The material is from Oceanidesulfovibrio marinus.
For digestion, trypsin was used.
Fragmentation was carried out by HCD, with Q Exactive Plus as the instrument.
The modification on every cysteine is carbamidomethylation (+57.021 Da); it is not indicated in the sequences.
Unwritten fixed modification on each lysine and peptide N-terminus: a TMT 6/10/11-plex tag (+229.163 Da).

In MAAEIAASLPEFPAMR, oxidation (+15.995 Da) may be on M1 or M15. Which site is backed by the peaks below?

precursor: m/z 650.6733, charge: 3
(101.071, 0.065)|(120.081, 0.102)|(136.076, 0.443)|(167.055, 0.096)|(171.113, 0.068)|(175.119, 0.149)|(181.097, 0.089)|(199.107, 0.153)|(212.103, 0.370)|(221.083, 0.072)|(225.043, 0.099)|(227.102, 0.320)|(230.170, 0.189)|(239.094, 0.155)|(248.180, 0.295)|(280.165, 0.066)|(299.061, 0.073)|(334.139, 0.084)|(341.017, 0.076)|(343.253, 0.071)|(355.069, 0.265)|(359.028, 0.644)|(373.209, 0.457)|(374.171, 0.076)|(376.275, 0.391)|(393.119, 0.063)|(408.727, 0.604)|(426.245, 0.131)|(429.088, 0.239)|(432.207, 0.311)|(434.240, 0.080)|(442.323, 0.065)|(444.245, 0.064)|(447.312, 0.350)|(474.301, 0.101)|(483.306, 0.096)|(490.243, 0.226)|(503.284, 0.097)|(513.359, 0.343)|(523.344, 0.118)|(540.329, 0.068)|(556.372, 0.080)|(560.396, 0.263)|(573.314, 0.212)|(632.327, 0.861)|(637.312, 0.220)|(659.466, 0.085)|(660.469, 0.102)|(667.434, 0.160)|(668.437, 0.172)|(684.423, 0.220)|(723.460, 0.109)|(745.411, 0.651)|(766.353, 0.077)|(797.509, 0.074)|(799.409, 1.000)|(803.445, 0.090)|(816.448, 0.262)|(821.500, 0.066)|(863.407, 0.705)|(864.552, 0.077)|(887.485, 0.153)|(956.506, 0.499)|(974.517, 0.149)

Supporting ion data: b4 at 632.327, b5 at 745.411 and y7 at 863.407. Fit: M15, not M1. The answer is M15, corresponding to MAAEIAASLPEFPAM(ox)R.

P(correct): 99%
Ions assigned: y1 (175.12); y4 (490.24); y5 (637.31); y6 (766.35); y7 (863.41); y7(2+) (432.21); b3 (503.28); b4 (632.33); b5 (745.41); b6 (816.45); b7 (887.49); b8 (974.52); y4-CH4SO (426.25); y5-CH4SO (573.31); y7-CH4SO (799.41); b8-H2O (956.51); internal-PEF (374.17); Imm-F (120.08); intact tag (230.17)
Likely also present: AVLPGPVTYCVLAK/3 at m/z 649.39, with y1 (376.28); y2 (447.31); b3 (513.36); y3 (560.40); y4 (659.47); b5 (667.43)